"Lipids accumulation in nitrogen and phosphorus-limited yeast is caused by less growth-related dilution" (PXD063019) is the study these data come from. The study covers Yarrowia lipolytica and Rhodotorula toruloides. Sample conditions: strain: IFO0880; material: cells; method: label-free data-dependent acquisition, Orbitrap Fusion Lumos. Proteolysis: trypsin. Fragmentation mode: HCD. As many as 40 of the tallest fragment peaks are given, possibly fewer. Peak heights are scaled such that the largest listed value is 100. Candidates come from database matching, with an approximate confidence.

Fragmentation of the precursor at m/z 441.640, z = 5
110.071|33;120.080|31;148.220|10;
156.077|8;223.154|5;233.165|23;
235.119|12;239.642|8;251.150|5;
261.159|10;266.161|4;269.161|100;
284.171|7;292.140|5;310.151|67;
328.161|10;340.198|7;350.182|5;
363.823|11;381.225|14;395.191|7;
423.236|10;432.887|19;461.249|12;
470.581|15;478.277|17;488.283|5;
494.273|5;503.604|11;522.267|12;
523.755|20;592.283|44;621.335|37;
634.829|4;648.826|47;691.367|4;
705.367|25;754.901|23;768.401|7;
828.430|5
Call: LRDEGGRFDHLIVFAPPHK - firm
Mods: none; Explained intensity: 52%; Order not fixed by the main ion series: L1-D9, H18-K19
Marked peaks:
110.071|33 (immonium H);120.080|31 (immonium F);148.220|10 (unknown);
156.077|8 (unknown);223.154|5 (internal-HL-CO);233.165|23 (unknown);
235.119|12 (internal-PH);239.642|8 (y4(2+));251.150|5 (internal-HL);
261.159|10 (unknown);266.161|4 (y2-H2O);269.161|100 (unknown);
284.171|7 (y2);292.140|5 (unknown);310.151|67 (unknown);
328.161|10 (unknown);340.198|7 (unknown);350.182|5 (unknown);
363.823|11 (unknown);381.225|14 (y3);395.191|7 (b10(3+));
423.236|10 (unknown);432.887|19 (b11(3+));461.249|12 (y4-NH3);
470.581|15 (b12(3+));478.277|17 (y4);488.283|5 (unknown);
494.273|5 (unknown);503.604|11 (b13(3+));522.267|12 (unknown);
523.755|20 (b9(2+));592.283|44 (b10(2+));621.335|37 (unknown);
634.829|4 (unknown);648.826|47 (b11(2+));691.367|4 (unknown);
705.367|25 (b12(2+));754.901|23 (b13(2+));768.401|7 (unknown);
828.430|5 (b14(2+))